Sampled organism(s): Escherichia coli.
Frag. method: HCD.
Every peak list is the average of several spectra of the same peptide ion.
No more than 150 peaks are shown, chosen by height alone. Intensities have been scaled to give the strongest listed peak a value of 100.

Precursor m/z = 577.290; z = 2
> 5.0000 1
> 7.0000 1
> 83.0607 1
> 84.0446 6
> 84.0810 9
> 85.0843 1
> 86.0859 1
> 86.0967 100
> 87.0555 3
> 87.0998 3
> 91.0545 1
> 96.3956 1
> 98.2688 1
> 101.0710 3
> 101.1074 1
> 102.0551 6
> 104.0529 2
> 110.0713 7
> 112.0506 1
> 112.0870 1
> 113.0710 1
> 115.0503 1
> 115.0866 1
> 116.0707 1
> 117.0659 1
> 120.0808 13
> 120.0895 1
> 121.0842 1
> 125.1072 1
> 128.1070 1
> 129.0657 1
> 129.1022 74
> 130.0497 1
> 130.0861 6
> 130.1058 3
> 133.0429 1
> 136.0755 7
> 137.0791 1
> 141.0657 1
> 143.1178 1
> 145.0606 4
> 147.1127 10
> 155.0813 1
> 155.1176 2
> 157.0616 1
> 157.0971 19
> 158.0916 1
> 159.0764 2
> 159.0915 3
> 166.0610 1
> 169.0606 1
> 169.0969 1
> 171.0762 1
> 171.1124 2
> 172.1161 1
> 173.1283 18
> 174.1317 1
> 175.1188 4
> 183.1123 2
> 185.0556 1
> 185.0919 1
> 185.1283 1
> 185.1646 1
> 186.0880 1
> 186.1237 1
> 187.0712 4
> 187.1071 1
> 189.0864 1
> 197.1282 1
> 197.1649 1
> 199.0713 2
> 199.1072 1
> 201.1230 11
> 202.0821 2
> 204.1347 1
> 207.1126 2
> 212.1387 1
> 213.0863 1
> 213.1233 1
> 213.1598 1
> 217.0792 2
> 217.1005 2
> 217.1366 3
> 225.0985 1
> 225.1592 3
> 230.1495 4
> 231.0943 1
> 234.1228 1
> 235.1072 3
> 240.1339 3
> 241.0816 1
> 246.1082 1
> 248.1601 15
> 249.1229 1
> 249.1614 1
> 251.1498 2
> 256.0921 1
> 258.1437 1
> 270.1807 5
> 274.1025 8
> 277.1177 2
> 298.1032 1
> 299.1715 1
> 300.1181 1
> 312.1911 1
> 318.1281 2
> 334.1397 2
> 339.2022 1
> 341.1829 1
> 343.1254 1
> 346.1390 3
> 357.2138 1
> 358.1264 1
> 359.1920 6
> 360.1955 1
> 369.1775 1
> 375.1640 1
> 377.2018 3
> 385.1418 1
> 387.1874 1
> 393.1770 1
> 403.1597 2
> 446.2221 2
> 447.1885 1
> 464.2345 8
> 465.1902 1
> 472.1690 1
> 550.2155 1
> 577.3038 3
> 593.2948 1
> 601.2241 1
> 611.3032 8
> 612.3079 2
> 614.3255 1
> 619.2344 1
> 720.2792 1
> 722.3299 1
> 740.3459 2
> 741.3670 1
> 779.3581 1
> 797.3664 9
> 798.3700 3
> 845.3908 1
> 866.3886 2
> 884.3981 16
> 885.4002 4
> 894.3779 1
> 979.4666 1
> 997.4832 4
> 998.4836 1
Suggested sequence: GVLSGEFSETK [0.99]
Monoisotopic mass: 1152.5663 Da | Matched intensity: 81% | Bonds covered: 9 of 10
Fragment ions: 84.0446 (imm. E-H2O); 84.0810 (imm. K-NH3); 85.0843 (imm. K-NH3+i); 86.0967 (imm. L/I); 87.0998 (imm. L/I+i); 101.1074 (imm. K); 102.0551 (imm. E); 117.0659 (int SG-CO); 120.0808 (imm. F); 121.0842 (imm. F+i); 129.1022 (a2); 130.0861 (y1-NH3); 130.1058 (a2+i); 145.0606 (int SG); 147.1127 (y1); 157.0971 (b2); 159.0764 (int GE-CO); 169.0606 (int GE-H2O); 173.1283 (int LS-CO); 174.1317 (int LS-CO+i); 183.1123 (int LS-H2O); 185.1646 (int VL-CO); 187.0712 (int GE); 189.0864 (int SE-CO); 199.0713 (int SE-H2O); 201.1230 (int LS); 207.1126 (int FS-CO); 213.0863 (int ET-H2O); 213.1598 (int VL); 217.0792 (int SE); 217.1005 (int FS-H2O); 230.1495 (y2-H2O); 231.0943 (int ET); 235.1072 (int FS); 240.1339 (int LSG-H2O); 248.1601 (y2); 249.1229 (int EF-CO); 249.1614 (y2+i); 256.0921 (int SGE-H2O); 258.1437 (int LSG); 270.1807 (b3); 274.1025 (int SGE); 277.1177 (int EF); 300.1181 (int SET-H2O); 318.1281 (int SET); 334.1397 (int GEF); 339.2022 (b4-H2O); 357.2138 (b4); 359.1920 (y3-H2O); 360.1955 (y3-H2O+i); 377.2018 (y3); 387.1874 (int LSGE); 446.2221 (y4-H2O); 464.2345 (y4); 465.1902 (int FSET); 593.2948 (y5-H2O); 611.3032 (y5); 612.3079 (y5+i); 722.3299 (y6-H2O); 740.3459 (y6); 779.3581 (y7-H2O); 797.3664 (y7); 798.3700 (y7+i); 866.3886 (y8-H2O); 884.3981 (y8); 885.4002 (y8+i); 979.4666 (y9-H2O); 997.4832 (y9); 998.4836 (y9+i)